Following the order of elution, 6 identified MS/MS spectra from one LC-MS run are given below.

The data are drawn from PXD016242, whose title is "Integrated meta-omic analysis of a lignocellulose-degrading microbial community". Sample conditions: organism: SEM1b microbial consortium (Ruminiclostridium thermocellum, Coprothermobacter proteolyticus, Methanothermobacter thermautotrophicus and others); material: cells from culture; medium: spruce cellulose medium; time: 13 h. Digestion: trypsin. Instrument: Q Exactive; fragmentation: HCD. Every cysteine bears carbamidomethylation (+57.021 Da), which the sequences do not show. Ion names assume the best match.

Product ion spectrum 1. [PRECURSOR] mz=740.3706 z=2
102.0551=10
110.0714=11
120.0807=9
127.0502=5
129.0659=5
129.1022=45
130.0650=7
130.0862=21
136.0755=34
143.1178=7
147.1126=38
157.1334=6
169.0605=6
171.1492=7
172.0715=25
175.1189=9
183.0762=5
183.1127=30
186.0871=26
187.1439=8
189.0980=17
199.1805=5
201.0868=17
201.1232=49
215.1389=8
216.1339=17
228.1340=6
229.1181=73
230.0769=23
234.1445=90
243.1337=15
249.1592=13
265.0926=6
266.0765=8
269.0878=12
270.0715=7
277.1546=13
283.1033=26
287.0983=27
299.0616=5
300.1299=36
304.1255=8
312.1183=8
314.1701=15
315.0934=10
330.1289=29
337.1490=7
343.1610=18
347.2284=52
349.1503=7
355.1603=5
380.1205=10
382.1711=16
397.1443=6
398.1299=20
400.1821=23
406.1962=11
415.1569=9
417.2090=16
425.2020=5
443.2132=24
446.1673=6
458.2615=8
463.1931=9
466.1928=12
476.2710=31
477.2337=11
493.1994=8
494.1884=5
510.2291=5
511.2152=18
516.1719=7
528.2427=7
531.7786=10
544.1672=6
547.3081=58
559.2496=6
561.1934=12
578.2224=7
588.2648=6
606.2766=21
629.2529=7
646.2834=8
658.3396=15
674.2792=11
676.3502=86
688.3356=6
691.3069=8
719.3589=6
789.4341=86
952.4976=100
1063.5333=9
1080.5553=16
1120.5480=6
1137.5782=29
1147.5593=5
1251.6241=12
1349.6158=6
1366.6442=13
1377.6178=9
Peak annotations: 102.0551 -> imm E, 129.1022 -> y1-H2O, 130.0862 -> y1-NH3, 136.0755 -> imm Y, 147.1126 -> y1, 172.0715 -> internal-NG, 183.0762 -> internal-EA-H2O, 186.0871 -> internal-GQ, 201.0868 -> internal-EA, 201.1232 -> a2, 215.1389 -> internal-IE-CO, 216.1339 -> y2-H2O, 229.1181 -> b2, 230.0769 -> internal-DN, 234.1445 -> y2, 243.1337 -> internal-IE, 249.1592 -> internal-YI-CO, 277.1546 -> internal-YI, 287.0983 -> internal-DNG, 300.1299 -> internal-NGQ, 312.1183 -> internal-EAE-H2O, 314.1701 -> internal-IEA, 330.1289 -> internal-EAE, 343.1610 -> b3, 347.2284 -> y3, 349.1503 -> internal-GQY, 382.1711 -> b4-H2O, 400.1821 -> b4, 406.1962 -> internal-YIE, 415.1569 -> internal-DNGQ, 443.2132 -> internal-IEAE, 458.2615 -> y4-H2O, 463.1931 -> internal-NGQY, 476.2710 -> y4, 477.2337 -> internal-YIEA, 510.2291 -> b5-H2O, 511.2152 -> b5-NH3, 528.2427 -> b5, 531.7786 -> y9-H2O++, 547.3081 -> y5, 658.3396 -> y6-H2O, 674.2792 -> b6-NH3, 676.3502 -> y6, 691.3069 -> b6, 789.4341 -> y7, 952.4976 -> y8, 1063.5333 -> y9-NH3, 1080.5553 -> y9, 1120.5480 -> y10-NH3, 1137.5782 -> y10, 1251.6241 -> y11, 1349.6158 -> y12-NH3, 1366.6442 -> y12
Sequence: LDNGQYIEAEISK (high)
Protein: Sulfate ABC transporter, ATPase subunit (Cthe_2534, A3DIF7)
Residues: 311-323
Organism: Acetivibrio thermocellus
Neutral mass: 1478.727 Da
Order taken from the database: none

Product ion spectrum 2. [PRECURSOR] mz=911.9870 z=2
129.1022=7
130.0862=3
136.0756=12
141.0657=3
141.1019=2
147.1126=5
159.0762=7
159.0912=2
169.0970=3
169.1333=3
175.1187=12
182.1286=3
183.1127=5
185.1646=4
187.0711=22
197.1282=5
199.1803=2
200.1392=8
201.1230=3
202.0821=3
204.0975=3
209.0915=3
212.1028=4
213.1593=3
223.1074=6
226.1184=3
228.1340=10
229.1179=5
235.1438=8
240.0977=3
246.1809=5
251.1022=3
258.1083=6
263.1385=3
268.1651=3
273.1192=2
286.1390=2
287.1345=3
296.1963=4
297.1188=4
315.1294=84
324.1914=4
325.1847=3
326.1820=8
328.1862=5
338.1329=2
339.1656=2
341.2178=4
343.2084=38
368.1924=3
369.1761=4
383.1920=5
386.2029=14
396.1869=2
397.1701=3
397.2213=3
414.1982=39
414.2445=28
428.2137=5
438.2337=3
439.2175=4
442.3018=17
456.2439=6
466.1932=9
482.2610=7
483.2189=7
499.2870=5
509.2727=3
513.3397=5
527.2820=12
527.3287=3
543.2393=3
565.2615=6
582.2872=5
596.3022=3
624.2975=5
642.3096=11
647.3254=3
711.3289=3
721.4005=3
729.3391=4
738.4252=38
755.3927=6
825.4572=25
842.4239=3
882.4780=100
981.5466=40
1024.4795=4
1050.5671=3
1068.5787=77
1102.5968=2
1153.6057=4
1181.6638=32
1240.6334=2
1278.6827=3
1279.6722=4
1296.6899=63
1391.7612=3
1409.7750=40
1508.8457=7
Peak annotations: 141.1019 -> internal-AP-CO, 159.0762 -> a2, 169.0970 -> internal-AP, 175.1187 -> y1, 183.1127 -> internal-LS-H2O, 185.1646 -> internal-VI-CO, 187.0711 -> b2, 200.1392 -> internal-QV-CO, 201.1230 -> internal-LS, 212.1028 -> internal-PN, 213.1593 -> internal-VI, 228.1340 -> internal-QV, 229.1179 -> internal-ID, 240.0977 -> internal-EQ-H2O, 258.1083 -> internal-EQ, 287.1345 -> a3, 297.1188 -> b3-H2O, 315.1294 -> b3, 325.1847 -> internal-PNI, 326.1820 -> y3-NH3, 328.1862 -> internal-VID, 341.2178 -> internal-QVI, 343.2084 -> y3, 386.2029 -> a4, 396.1869 -> b4-H2O, 397.1701 -> b4-NH3, 397.2213 -> y4-NH3, 414.1982 -> b4, 414.2445 -> y4, 456.2439 -> internal-QVID, 499.2870 -> a5, 509.2727 -> b5-H2O, 527.2820 -> b5, 527.3287 -> y5, 624.2975 -> b6-H2O, 642.3096 -> b6, 721.4005 -> y7-NH3, 738.4252 -> y7, 755.3927 -> b7, 825.4572 -> y8, 842.4239 -> b8, 882.4780 -> y9, 981.5466 -> y10, 1050.5671 -> y11-H2O, 1068.5787 -> y11, 1181.6638 -> y12, 1278.6827 -> y13-H2O, 1279.6722 -> y13-NH3, 1296.6899 -> y13, 1391.7612 -> y14-H2O, 1409.7750 -> y14, 1508.8457 -> y15
Sequence: GEQVIDLSVGSPNIAPAR (high)
Protein: Aminotransferase (dapL2, L7VT25)
Residues: 29-46
Organism: Thermoclostridium stercorarium
Neutral mass: 1821.959 Da
Order taken from the database: G1-E2, P12-N13, P16-A17

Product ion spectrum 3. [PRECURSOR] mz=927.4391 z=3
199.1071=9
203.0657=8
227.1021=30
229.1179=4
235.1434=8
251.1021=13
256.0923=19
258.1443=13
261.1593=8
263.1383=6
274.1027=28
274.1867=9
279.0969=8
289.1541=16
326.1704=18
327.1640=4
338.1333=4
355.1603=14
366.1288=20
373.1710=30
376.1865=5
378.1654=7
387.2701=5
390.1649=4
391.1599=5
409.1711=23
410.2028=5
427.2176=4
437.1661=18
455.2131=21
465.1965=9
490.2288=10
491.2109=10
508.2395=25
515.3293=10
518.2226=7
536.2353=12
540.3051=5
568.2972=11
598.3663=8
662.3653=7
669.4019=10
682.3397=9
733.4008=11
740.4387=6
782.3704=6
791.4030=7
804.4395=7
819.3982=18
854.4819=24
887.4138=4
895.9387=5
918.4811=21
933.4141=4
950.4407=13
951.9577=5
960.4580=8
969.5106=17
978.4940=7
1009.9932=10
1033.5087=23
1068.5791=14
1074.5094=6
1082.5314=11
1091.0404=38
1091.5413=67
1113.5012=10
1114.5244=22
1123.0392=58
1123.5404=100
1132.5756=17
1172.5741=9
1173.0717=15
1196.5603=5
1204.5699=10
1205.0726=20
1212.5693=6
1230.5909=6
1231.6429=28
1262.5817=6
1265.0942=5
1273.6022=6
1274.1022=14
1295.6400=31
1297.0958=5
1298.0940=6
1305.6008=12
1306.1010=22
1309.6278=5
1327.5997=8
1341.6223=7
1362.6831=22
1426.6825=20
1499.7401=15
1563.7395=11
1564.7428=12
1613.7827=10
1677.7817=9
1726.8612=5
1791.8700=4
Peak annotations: 256.0923 -> internal-ASD-H2O, 258.1443 -> b3, 274.1027 -> internal-ASD, 274.1867 -> y2, 326.1704 -> internal-PEV, 355.1603 -> b4-H2O, 366.1288 -> internal-SDY, 373.1710 -> b4, 378.1654 -> internal-YVD, 387.2701 -> y3, 390.1649 -> internal-YPE, 437.1661 -> internal-ASDY, 455.2131 -> internal-PEVE, 508.2395 -> a5, 515.3293 -> y4, 518.2226 -> b5-H2O, 536.2353 -> b5, 568.2972 -> internal-PEVEL, 598.3663 -> y5-CH4SO, 662.3653 -> y5, 669.4019 -> y6-CH4SO, 682.3397 -> internal-PEVELN, 733.4008 -> y6, 740.4387 -> y7-CH4SO, 782.3704 -> y13++, 804.4395 -> y7, 854.4819 -> y8-CH4SO, 895.9387 -> y15++, 918.4811 -> y8, 960.4580 -> y16++, 969.5106 -> y9-CH4SO, 1009.9932 -> y17++, 1033.5087 -> y9, 1068.5791 -> y10-CH4SO, 1074.5094 -> y18++, 1091.0404 -> y19-CH4SO++, 1091.5413 -> y19-CH4SO++ 13C, 1114.5244 -> y19-NH3++, 1123.0392 -> y19++, 1123.5404 -> y19++ 13C, 1132.5756 -> y10, 1172.5741 -> y20-CH4SO++, 1173.0717 -> y20-CH4SO++ 13C, 1204.5699 -> y20++, 1205.0726 -> y20++ 13C, 1231.6429 -> y11-CH4SO, 1273.6022 -> y22-CH4SO++, 1274.1022 -> y22-CH4SO++ 13C, 1295.6400 -> y11, 1297.0958 -> y22-NH3++, 1305.6008 -> y22++, 1306.1010 -> y22++ 13C, 1362.6831 -> y12-CH4SO, 1426.6825 -> y12, 1499.7401 -> y13-CH4SO, 1563.7395 -> y13, 1564.7428 -> y13 13C, 1613.7827 -> y14-CH4SO, 1677.7817 -> y14, 1726.8612 -> y15-CH4SO
Sequence: VASDYPEVELNHMYVDNAAM[Oxidation]QLVR (high)
Protein: 3-isopropylmalate dehydrogenase (leuB, A3DHI2)
Residues: 210-233
Organism: Acetivibrio thermocellus
Neutral mass: 2779.295 Da
Order taken from the database: V1-A2, V23-R24

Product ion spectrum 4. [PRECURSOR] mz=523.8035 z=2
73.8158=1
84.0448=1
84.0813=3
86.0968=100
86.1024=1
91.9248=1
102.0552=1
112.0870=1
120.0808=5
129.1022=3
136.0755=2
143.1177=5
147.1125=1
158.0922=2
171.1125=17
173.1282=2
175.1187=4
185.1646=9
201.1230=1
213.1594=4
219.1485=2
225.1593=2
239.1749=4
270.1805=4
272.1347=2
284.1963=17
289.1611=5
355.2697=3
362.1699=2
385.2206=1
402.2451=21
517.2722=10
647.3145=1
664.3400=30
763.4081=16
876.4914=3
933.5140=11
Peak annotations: 86.0968 -> imm L/I, 112.0870 -> imm R-NH3, 120.0808 -> imm F, 143.1177 -> a2, 158.0922 -> y1-NH3, 171.1125 -> b2, 175.1187 -> y1, 185.1646 -> internal-LV-CO, 213.1594 -> internal-LV, 270.1805 -> internal-GLV, 272.1347 -> y3-NH3, 284.1963 -> b3, 289.1611 -> y3, 362.1699 -> internal-VFD, 385.2206 -> y4-NH3, 402.2451 -> y4, 517.2722 -> y5, 647.3145 -> y6-NH3, 664.3400 -> y6, 763.4081 -> y7, 876.4914 -> y8, 933.5140 -> y9
Sequence: IGLVFDIGGR (high)
Protein: Basic membrane protein family protein (COPRO5265_0859, B5Y8V0)
Residues: 37-46
Organism: Coprothermobacter proteolyticus
Neutral mass: 1045.592 Da
Order taken from the database: none

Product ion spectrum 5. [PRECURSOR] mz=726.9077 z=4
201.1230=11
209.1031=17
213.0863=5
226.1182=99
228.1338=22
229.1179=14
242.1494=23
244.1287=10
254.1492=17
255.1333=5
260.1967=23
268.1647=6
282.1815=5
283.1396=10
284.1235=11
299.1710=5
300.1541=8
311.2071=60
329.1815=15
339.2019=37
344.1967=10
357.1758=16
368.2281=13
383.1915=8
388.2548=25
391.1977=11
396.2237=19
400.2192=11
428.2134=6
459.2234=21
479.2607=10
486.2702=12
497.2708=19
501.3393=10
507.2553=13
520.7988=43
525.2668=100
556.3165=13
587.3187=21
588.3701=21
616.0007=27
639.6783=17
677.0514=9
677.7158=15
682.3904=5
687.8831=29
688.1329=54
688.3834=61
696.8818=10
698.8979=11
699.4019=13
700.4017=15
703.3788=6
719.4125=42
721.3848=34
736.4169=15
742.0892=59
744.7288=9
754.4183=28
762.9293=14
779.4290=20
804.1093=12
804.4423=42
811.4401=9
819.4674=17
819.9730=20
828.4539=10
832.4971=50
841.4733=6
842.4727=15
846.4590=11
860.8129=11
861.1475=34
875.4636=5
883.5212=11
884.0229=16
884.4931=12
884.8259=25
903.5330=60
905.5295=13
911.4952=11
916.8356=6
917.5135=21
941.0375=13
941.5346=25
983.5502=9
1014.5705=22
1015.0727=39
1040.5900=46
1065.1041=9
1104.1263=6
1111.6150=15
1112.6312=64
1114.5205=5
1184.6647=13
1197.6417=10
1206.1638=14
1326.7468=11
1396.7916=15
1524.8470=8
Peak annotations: 226.1182 -> internal-PAG, 228.1338 -> internal-GLG, 242.1494 -> internal-AGL, 254.1492 -> b3, 260.1967 -> y2, 268.1647 -> internal-VPA, 284.1235 -> internal-GEP, 299.1710 -> internal-AGLG, 300.1541 -> internal-LGE, 329.1815 -> internal-SIGA, 339.2019 -> internal-PAGL, 344.1967 -> internal-PVF, 357.1758 -> internal-GLGE, 383.1915 -> internal-GEPV, 388.2548 -> y4, 391.1977 -> internal-FDK, 396.2237 -> internal-PAGLG, 459.2234 -> internal-PVFD, 501.3393 -> y5, 520.7988 -> y10++, 525.2668 -> internal-PAGLGE, 556.3165 -> y11++, 587.3187 -> internal-PVFDK, 588.3701 -> y6, 687.8831 -> y27++++, 688.1329 -> y27++++ 13C, 688.3834 -> y27++++ 13C2, 698.8979 -> y14++, 699.4019 -> y14++ 13C, 700.4017 -> internal-PVFDKL, 719.4125 -> y7, 742.0892 -> y21+++, 754.4183 -> y15-NH3++, 762.9293 -> y15++, 804.1093 -> y23+++, 819.4674 -> y16++, 819.9730 -> y16++ 13C, 832.4971 -> y8, 860.8129 -> y25+++, 861.1475 -> y25+++ 13C, 883.5212 -> y17++, 884.0229 -> y17++ 13C, 884.4931 -> y26+++, 884.8259 -> y26+++ 13C, 903.5330 -> y9, 916.8356 -> y27+++, 941.0375 -> y18++, 941.5346 -> y18++ 13C, 1014.5705 -> y19++, 1015.0727 -> y19++ 13C, 1040.5900 -> y10, 1104.1263 -> y21-NH3++, 1111.6150 -> y11, 1112.6312 -> y21++, 1396.7916 -> y14, 1524.8470 -> y15
Sequence: GVPAGLGEPVFDKLQATLAHALMSIGAIK (high)
Protein: Chorismate synthase (aroC, A3DDD8)
Residues: 236-264
Organism: Acetivibrio thermocellus
Neutral mass: 2903.602 Da
Order taken from the database: G1-V2, G5-L6, G7-E8, P9-V10, A16-L18, G26-A27, I28-K29

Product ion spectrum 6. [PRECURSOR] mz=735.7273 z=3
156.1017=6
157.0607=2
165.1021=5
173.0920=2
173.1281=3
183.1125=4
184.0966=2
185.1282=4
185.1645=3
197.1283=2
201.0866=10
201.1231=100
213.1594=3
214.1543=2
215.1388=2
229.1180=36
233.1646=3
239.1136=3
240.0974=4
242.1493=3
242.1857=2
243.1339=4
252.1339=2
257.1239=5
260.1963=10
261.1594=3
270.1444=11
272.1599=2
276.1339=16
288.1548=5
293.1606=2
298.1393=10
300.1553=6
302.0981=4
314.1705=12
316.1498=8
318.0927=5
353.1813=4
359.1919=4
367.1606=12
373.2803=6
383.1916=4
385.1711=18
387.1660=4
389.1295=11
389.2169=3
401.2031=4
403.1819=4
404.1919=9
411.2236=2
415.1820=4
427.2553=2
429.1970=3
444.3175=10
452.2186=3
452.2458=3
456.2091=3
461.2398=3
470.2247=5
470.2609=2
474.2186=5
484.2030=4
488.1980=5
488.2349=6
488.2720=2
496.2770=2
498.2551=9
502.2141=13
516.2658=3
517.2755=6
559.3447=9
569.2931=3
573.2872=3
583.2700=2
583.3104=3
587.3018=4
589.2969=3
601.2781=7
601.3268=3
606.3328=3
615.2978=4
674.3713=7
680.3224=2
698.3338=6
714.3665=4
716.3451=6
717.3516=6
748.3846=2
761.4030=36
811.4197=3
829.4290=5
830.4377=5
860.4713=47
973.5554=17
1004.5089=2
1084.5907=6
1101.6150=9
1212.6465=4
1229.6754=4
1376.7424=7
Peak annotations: 173.0920 -> internal-AE-CO, 185.1282 -> internal-IA, 185.1645 -> internal-IV-CO, 201.0866 -> internal-AE, 201.1231 -> a2, 213.1594 -> internal-IV, 214.1543 -> internal-QI-CO, 215.1388 -> internal-EI-CO, 229.1180 -> b2, 233.1646 -> internal-IF-CO, 242.1493 -> internal-QI, 242.1857 -> y2-H2O, 243.1339 -> internal-EI, 257.1239 -> internal-QQ, 260.1963 -> y2, 261.1594 -> internal-IF, 272.1599 -> internal-SIA, 276.1339 -> internal-FQ, 288.1548 -> a3, 298.1393 -> b3-H2O, 300.1553 -> internal-DAL, 302.0981 -> internal-DDA, 314.1705 -> internal-IAE, 316.1498 -> b3, 318.0927 -> internal-SDD, 359.1919 -> internal-SSIA, 373.2803 -> y3, 385.1711 -> b4-H2O, 389.1295 -> internal-SDDA, 389.2169 -> internal-IFQ, 401.2031 -> internal-SIAE, 403.1819 -> b4, 404.1919 -> internal-FQQ, 415.1820 -> internal-DDAL, 427.2553 -> internal-IAEI, 444.3175 -> y4, 461.2398 -> internal-AEIF, 488.2720 -> a5, 498.2551 -> b5-H2O, 516.2658 -> b5, 517.2755 -> internal-IFQQ, 559.3447 -> y5, 569.2931 -> b6-H2O, 587.3018 -> b6, 606.3328 -> y11-H2O++, 674.3713 -> y6, 698.3338 -> b7-H2O, 716.3451 -> b7, 761.4030 -> y7, 811.4197 -> b8-H2O, 829.4290 -> b8, 830.4377 -> b8 13C, 860.4713 -> y8, 973.5554 -> y9, 1084.5907 -> y10-NH3, 1101.6150 -> y10, 1212.6465 -> y11-NH3, 1229.6754 -> y11, 1376.7424 -> y12
Sequence: DISSIAEIFQQIVSDDALIK (high)
Protein: Cell division protein FtsZ (ftsZ, B5Y8D3)
Residues: 278-297
Organism: Coprothermobacter proteolyticus
Neutral mass: 2204.160 Da
Order taken from the database: D1-I2, I19-K20